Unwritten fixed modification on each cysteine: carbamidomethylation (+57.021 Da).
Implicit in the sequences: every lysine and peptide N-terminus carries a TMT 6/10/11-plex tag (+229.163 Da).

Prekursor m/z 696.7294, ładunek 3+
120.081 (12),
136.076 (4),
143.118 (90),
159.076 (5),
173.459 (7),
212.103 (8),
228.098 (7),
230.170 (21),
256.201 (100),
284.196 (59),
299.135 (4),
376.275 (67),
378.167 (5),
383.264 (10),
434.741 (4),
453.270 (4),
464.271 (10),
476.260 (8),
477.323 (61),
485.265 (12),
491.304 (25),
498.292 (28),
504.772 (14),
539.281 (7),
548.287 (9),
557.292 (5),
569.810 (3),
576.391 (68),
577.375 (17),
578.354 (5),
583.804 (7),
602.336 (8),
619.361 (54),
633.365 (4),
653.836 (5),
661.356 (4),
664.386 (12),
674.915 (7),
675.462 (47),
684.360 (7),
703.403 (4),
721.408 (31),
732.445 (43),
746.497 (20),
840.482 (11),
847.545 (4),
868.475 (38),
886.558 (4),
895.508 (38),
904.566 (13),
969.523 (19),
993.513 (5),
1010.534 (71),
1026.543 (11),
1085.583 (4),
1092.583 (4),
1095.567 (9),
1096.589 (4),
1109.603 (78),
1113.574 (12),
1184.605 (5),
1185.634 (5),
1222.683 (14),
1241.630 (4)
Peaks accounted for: 376.275 y1 +K | 477.323 y2 +T | 576.391 y3 +V | 675.462 y4 +V | 746.497 y5 +A | 847.545 y6 +T | 904.566 y7 +G | 464.271 b2 +AY | 664.386 b4 +IS | 721.408 b5 +G | 868.475 b6 +F | 969.523 b7 +T | 1026.543 b8 +G | 1113.574 b9 +S | 1184.605 b10 +A | 1241.630 b11 +G | 886.558 y7-H2O | 703.403 b5-H2O | 1095.567 b9-H2O | 840.482 a6 | 1085.583 a9 | 120.081 imm F | 136.076 imm Y | 230.170 whole tag
Proposed peptide: AYISGFTGSAGTAVVTK (confident, 99%)
Elemental formula: C89[13C]8H156N20[15N]2O28 | Calculated mass: 2087.1669 Da | Error: -0.2 ppm | Share of listed intensity explained: 38% | Cleavages seen: 14 of 16 | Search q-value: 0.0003 | Stretches of unproven order: A1-Y2, I3-S4

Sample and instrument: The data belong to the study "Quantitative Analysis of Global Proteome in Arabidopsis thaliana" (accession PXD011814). The biological source of the sample is Arabidopsis thaliana. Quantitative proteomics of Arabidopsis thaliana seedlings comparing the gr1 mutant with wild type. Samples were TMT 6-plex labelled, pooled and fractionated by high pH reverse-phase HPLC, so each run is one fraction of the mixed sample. Experimental condition: material: seedling. Protease for the digest: trypsin. The instrument in this experiment was Q Exactive; ions were fragmented by HCD.